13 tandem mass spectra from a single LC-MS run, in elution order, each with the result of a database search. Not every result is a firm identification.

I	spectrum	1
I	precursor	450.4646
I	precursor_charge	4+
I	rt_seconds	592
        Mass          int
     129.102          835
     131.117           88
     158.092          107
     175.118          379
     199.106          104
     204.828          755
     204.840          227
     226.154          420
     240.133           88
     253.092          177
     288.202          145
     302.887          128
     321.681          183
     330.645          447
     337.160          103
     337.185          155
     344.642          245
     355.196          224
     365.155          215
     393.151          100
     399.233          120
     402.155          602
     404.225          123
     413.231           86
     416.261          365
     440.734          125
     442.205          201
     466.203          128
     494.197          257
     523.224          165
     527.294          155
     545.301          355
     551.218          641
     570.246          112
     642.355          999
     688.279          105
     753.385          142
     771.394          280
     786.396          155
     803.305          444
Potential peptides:
* RGEEGHDPKEPEQLR with a sodium ion in place of a proton (+21.982 Da); the site is not settled: fairly high
Annotation: 175.12 = y1; 288.20 = y2; 416.26 = y3; 545.30 = y4; 642.36 = y5; 321.68 = y5++; 771.39 = y6; 365.16 = b3; 494.20 = b4; 551.22 = b5; 688.28 = b6; 344.64 = b6++; 803.31 = b7; 402.16 = b7++; 158.09 = y1-NH3; 399.23 = y3-NH3; 527.29 = y4-H2O; 753.39 = y6-H2O; 393.15 = b7-H2O++; 570.25 = b10-H2O++; 337.16 = a3; 466.20 = a4; 523.22 = a5; 226.15 = internal PK; 253.09 = internal HD; 337.19 = internal PKE-H2O; 355.20 = internal PKE

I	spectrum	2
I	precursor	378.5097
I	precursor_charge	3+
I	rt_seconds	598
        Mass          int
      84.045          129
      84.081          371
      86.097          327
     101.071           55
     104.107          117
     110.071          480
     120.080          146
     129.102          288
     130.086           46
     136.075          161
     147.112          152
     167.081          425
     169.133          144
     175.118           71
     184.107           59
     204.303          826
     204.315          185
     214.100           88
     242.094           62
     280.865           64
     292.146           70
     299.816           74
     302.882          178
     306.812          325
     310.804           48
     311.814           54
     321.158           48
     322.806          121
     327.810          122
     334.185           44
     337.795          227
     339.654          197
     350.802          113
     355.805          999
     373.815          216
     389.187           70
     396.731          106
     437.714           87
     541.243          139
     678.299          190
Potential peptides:
* QMPVHYGC(pam)K: fairly high
Annotation: 147.11 = y1; 321.16 = y2; 541.24 = y4; 678.30 = y5; 339.65 = y5++; 389.19 = y6++; 437.71 = y7++; 292.15 = y7+++; 129.10 = y1-H2O; 130.09 = y1-NH3; 242.09 = b2-H2O; 101.07 = a1; 334.19 = internal PVH; 84.05 = immonium Q-NH3; 84.08 = immonium K-NH3; 110.07 = immonium H; 136.08 = immonium Y

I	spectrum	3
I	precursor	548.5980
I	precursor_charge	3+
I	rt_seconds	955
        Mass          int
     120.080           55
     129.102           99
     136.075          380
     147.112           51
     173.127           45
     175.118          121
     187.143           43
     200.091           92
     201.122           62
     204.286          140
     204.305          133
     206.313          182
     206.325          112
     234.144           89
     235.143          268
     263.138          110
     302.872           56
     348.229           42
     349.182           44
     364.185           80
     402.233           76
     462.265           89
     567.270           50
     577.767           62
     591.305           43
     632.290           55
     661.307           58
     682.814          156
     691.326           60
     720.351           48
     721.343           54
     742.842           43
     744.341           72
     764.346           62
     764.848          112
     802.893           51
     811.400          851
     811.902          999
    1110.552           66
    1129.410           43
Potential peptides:
* VYTMGPPREELSSR and a sodium ion in place of a proton (+21.982 Da), position not fixed by the fragments: low
Annotation: 175.12 = y1; 349.18 = y3; 462.27 = y4; 591.31 = y5; 691.33 = y12++; 263.14 = b2; 364.19 = b3; 632.29 = y11-NH3++; 764.35 = y13-NH3++; 682.81 = b12-H2O++; 235.14 = a2; 136.08 = immonium Y; 764.85 = y13-NH3++ isotope

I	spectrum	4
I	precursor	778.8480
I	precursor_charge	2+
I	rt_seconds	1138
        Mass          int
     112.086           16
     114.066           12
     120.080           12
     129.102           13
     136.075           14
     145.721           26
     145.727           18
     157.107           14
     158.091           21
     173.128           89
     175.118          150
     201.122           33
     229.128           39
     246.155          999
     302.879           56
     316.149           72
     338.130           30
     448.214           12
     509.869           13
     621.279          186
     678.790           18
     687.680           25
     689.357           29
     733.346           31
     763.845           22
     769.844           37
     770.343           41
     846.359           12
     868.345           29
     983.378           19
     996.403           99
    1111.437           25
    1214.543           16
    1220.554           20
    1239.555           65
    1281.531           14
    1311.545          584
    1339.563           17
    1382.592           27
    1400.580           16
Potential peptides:
* SLDIQC(cam)EQLSDAR plus a sodium ion in place of a proton (+21.982 Da), site not determined: fairly high
Annotation: 175.12 = y1; 246.16 = y2; 448.21 = y4; 689.36 = y6; 621.28 = y10++; 678.79 = y11++; 201.12 = b2; 316.15 = b3; 868.35 = b7; 996.40 = b8; 1311.55 = b11; 1382.59 = b12; 157.11 = y1-H2O; 158.09 = y1-NH3; 229.13 = y2-NH3; 983.38 = y8-NH3; 1111.44 = y9-NH3; 173.13 = a2; 769.84 = precursor-H2O++; 770.34 = precursor-NH3++; 112.09 = immonium R-NH3

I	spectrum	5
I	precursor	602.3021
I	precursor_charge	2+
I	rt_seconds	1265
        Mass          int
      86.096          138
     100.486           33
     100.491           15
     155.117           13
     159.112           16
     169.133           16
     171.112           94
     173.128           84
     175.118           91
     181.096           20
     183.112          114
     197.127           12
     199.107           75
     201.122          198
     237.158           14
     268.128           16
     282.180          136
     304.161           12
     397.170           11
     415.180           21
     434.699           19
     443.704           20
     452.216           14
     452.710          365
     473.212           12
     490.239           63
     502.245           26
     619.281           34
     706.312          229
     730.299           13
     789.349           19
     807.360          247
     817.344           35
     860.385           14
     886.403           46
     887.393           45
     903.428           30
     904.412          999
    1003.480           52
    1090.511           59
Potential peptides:
* LSVPTSEWQ(deam)R: high
Annotation: 175.12 = y1; 304.16 = y2; 490.24 = y3; 619.28 = y4; 706.31 = y5; 807.36 = y6; 904.41 = y7; 452.71 = y7++; 1003.48 = y8; 502.25 = y8++; 1090.51 = y9; 201.12 = b2; 473.21 = y3-NH3; 789.35 = y6-H2O; 886.40 = y7-H2O; 887.39 = y7-NH3; 443.70 = y7-H2O++; 183.11 = b2-H2O; 282.18 = b3-H2O; 173.13 = a2; 169.13 = internal VP-CO; 171.11 = internal PT-CO; 181.10 = internal PT-H2O; 197.13 = internal VP; 199.11 = internal PT; 415.18 = internal PTSE; 730.30 = internal PTSEWQ(deam); 86.10 = immonium L/I

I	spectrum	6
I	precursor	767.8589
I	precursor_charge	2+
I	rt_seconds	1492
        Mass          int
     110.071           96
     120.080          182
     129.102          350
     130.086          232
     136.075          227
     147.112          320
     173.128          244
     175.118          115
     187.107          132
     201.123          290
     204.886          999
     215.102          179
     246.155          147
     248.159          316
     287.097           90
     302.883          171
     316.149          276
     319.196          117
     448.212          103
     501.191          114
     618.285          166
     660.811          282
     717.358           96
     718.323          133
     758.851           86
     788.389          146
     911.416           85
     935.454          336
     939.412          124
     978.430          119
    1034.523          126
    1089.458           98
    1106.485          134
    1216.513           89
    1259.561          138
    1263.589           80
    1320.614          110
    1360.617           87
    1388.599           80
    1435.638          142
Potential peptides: not identified

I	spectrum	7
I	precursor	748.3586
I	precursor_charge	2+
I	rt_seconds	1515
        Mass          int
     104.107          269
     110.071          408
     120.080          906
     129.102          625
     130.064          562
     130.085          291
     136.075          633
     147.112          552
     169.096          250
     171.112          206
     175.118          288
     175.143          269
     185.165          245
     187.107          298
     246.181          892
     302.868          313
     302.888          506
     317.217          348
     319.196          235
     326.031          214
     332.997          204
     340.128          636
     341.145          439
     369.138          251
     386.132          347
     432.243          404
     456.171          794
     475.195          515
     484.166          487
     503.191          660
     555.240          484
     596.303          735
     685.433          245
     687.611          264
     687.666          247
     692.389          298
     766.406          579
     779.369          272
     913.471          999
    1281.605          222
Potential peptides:
* VDGN(-nh3)DVFAVYNATK: medium
Annotation: 147.11 = y1; 319.20 = y3; 596.30 = y5; 766.41 = y7; 913.47 = y8; 1281.61 = y12; 369.14 = b4; 484.17 = b5; 129.10 = y1-H2O; 130.09 = y1-NH3; 187.11 = a2; 341.15 = a4; 456.17 = a5; 120.08 = immonium F; 136.08 = immonium Y

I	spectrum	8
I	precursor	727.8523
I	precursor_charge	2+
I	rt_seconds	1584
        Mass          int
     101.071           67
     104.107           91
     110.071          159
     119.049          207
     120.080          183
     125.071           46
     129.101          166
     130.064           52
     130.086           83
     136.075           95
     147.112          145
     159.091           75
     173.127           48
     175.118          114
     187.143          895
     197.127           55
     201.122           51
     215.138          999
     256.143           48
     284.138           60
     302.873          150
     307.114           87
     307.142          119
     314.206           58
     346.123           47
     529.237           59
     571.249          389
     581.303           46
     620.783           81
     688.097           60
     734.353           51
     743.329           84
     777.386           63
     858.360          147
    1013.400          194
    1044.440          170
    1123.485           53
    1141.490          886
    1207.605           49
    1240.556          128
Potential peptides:
* TIVPWDVDTVC(cam)K + a sodium ion in place of a proton (+21.982 Da) (site open): fairly high
Annotation: 147.11 = y1; 307.14 = y2; 743.33 = y6; 858.36 = y7; 1044.44 = y8; 1141.49 = y9; 571.25 = y9++; 1240.56 = y10; 620.78 = y10++; 215.14 = b2; 314.21 = b3; 129.10 = y1-H2O; 130.09 = y1-NH3; 1123.49 = y9-H2O; 197.13 = b2-H2O; 187.14 = a2; 173.13 = internal TV-CO; 201.12 = internal TV; 256.14 = internal PW-CO; 284.14 = internal PW; 159.09 = immonium W

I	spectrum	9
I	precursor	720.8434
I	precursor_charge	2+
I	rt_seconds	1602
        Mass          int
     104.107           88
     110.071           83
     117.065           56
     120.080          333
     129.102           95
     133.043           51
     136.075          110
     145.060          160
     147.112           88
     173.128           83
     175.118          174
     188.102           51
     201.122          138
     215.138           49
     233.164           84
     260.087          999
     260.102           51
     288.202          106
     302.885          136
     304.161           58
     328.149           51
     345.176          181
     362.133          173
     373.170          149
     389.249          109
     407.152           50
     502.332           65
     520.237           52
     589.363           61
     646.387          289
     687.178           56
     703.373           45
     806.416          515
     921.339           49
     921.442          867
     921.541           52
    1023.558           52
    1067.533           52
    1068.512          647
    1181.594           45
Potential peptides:
* SGDLFN(deam)C(cam)GSLTIR: high
Annotation: 175.12 = y1; 288.20 = y2; 389.25 = y3; 502.33 = y4; 589.36 = y5; 646.39 = y6; 806.42 = y7; 921.44 = y8; 1068.51 = y9; 1181.59 = y10; 145.06 = b2; 260.09 = b3; 373.17 = b4; 520.24 = b5; 921.34 = b9-H2O; 117.07 = a2; 345.18 = a4; 173.13 = internal SL-CO; 201.12 = internal SL; 215.14 = internal LT; 120.08 = immonium F; 133.04 = immonium C(cam)

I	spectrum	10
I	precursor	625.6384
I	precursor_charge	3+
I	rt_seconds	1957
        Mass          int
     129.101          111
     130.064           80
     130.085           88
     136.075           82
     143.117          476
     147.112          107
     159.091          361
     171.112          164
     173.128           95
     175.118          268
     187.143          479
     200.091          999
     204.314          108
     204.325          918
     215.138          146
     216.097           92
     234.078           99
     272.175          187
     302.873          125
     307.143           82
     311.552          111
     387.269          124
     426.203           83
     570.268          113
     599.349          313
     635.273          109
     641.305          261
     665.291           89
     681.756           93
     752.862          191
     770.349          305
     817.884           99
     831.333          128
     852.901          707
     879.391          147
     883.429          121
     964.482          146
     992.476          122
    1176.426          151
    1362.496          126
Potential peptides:
* AVAENQPFLIEAMTYR, carrying a sodium ion in place of a proton (+21.982 Da) at an undetermined site: fairly high
Annotation: 175.12 = y1; 570.27 = y4; 641.31 = y5; 770.35 = y6; 883.43 = y7; 852.90 = y14++; 171.11 = b2; 635.27 = b6; 879.39 = b8; 992.48 = b9; 143.12 = a2; 964.48 = a9; 136.08 = immonium Y

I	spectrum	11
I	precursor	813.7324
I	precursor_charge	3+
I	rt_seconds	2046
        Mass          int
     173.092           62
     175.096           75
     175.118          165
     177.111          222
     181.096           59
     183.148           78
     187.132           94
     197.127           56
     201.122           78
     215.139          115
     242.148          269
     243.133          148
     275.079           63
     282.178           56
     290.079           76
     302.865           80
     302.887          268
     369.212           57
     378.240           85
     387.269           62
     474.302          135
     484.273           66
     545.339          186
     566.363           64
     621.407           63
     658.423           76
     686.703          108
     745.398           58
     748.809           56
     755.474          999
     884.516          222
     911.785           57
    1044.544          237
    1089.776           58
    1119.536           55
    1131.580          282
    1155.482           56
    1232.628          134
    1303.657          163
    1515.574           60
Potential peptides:
* LQLEYC(cam)N(deam)LTATSC(cam)EPLASVLR: medium
* LQLEYC(cam)NLTATSC(cam)EPLASVLR as its M+1 isotope: very low
Annotation (top candidate): 175.12 = y1; 387.27 = y3; 474.30 = y4; 545.34 = y5; 658.42 = y6; 755.47 = y7; 378.24 = y7++; 884.52 = y8; 1044.54 = y9; 1131.58 = y10; 1232.63 = y11; 1303.66 = y12; 242.15 = b2; 484.27 = b4; 173.09 = internal TA; 197.13 = internal LT-H2O; 215.14 = internal LT; 243.13 = internal LE; 282.18 = internal PLA; 290.08 = internal C(cam)E; 369.21 = internal PLAS

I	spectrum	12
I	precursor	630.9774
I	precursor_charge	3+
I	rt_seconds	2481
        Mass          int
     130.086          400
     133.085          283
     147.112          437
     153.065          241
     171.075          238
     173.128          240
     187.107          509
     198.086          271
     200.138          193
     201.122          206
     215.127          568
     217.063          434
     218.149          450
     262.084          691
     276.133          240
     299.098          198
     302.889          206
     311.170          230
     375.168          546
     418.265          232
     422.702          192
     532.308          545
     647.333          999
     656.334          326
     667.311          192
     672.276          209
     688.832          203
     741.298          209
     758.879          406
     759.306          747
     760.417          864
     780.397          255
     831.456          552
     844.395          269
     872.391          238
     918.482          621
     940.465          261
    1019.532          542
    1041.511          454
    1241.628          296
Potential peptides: no reliable match

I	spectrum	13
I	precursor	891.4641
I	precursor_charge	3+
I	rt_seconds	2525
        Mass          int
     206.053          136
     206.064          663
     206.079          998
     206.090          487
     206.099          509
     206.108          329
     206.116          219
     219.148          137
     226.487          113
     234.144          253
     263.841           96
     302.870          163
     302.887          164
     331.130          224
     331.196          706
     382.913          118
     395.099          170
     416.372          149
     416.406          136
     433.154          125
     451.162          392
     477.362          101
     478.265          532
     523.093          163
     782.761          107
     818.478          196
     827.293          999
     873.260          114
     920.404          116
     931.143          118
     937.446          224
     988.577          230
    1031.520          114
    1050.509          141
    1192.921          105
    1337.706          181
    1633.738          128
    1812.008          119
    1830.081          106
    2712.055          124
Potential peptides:
* VFNSTM(ox)QLIGQVDSFGLNLLFPSK as its M+1 isotope: fairly high
Annotation: 234.14 = y2; 331.20 = y3; 478.27 = y4; 818.48 = y7; 988.58 = y9; 1337.71 = y12; 937.45 = b8; 1050.51 = b9; 920.40 = b8-NH3; 219.15 = a2

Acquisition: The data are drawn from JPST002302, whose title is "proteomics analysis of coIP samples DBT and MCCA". Source organism: Mus musculus. Sample conditions: genotype: wild type; treatment: anti-DBT antibody pull-down. Proteolysis was carried out with trypsin. Precursors were fragmented using HCD; instrument: Q Exactive.